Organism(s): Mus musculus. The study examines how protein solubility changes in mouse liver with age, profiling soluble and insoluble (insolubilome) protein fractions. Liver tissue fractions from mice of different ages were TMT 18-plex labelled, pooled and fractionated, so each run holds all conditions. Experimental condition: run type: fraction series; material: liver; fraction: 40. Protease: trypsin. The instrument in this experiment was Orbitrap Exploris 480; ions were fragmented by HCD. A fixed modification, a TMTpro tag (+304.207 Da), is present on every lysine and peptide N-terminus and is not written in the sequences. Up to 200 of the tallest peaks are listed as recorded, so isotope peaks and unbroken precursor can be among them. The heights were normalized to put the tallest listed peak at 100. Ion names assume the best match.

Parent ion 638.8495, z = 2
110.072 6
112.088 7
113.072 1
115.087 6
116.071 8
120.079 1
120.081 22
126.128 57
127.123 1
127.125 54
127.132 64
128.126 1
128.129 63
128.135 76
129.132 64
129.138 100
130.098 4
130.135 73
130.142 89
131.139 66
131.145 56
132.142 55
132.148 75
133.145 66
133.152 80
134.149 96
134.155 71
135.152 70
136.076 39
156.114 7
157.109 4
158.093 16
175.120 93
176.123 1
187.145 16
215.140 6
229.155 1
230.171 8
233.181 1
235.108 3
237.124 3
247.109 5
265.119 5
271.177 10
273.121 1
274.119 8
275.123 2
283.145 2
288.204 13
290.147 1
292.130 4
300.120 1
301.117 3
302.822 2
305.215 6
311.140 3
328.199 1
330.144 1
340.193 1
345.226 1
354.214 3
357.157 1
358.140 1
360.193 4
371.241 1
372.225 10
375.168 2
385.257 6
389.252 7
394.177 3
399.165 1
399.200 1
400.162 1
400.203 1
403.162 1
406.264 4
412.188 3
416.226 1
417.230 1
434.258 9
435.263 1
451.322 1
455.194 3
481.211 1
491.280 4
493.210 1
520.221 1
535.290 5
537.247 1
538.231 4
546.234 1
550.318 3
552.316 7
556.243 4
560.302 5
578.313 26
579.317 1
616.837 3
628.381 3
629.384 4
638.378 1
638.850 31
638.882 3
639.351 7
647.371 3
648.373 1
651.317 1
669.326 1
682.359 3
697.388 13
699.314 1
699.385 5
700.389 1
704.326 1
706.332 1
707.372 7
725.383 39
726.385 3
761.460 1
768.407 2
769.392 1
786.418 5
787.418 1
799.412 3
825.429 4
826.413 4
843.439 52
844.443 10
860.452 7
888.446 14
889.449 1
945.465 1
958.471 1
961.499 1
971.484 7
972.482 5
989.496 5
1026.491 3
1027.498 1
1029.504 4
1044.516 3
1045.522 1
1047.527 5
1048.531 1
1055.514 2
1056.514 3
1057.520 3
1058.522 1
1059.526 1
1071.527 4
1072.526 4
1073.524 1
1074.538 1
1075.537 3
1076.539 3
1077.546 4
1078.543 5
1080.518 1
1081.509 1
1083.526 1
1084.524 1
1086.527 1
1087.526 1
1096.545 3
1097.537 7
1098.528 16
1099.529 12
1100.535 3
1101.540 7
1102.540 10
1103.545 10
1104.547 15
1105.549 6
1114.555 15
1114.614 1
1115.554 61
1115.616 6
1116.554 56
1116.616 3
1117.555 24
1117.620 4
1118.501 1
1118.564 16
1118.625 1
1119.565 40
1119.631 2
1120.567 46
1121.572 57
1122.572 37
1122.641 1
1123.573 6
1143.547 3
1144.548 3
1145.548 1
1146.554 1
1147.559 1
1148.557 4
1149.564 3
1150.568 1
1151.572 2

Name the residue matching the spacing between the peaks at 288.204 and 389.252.
The residue mass of threonine (T) is 101.048, which matches the gap of 101.048.

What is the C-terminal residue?
Arginine (R).

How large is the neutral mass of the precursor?
1275.684 Da, obtained as 2 × (m/z − 1.00728).

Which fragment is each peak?
reporter ion (129.14); reporter ion (134.15); y1 (175.12); reporter ion (130.14); reporter ion (133.15); reporter ion (128.14); reporter ion (132.15); reporter ion (130.14); reporter ion (134.16); reporter ion (135.15); reporter ion (133.15); reporter ion (131.14); reporter ion (127.13); reporter ion (129.13); reporter ion (128.13); reporter ion (126.13); reporter ion (131.15); reporter ion (132.14); reporter ion (127.13); y7 (843.44); immonium Y (136.08); b4 (725.38); prec++ (638.85); b3 (578.31); immonium F (120.08); int(TL-CO) (187.15); y1-NH3 (158.09); b5 (888.45); a4 (697.39); y2 (288.20); y7 isotope (844.44); y3-NH3 (372.23); y2-NH3 (271.18); b1 (434.26); int(GSF-H2O) (274.12); immonium R-NH3 (112.09); a5 (860.45); b4-H2O (707.37); y3 (389.25); prec++ isotope (639.35); y4 (552.32); b6-H2O (971.48); int(TL) (215.14); intact tag (305.22); b3-H2O (560.30); y5 (699.39); int(YT-H2O) (247.11); y4-NH3 (535.29); b6 (989.50); int(YT) (265.12); b6-H2O isotope (972.48); y6 (786.42); b2 (491.28); int(GSF) (292.13); y7-NH3 (826.41); y7-H2O (825.43); y1-H2O (157.11); a1 (406.26); a3 (550.32); int(GSFY) (455.19); int(FYT) (412.19); b4 isotope (726.39); int(FY) (311.14); y5-NH3 (682.36); int(SF) (235.11); int(FYT-H2O) (394.18); int(YT-CO) (237.12); y6-H2O (768.41); int(GSF-H2O) isotope (275.12); int(FY-CO) (283.15); reporter ion (127.12); y1 isotope (176.12); reporter ion (128.13); b5 isotope (889.45); a6 (961.50); b1 isotope (435.26); y3-H2O (371.24); b3 isotope (579.32); y5 isotope (700.39); y6-NH3 (769.39); y6 isotope (787.42)

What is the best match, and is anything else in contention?
EGSFYTLR (almost certain, 99%)

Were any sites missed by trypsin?
No site was missed.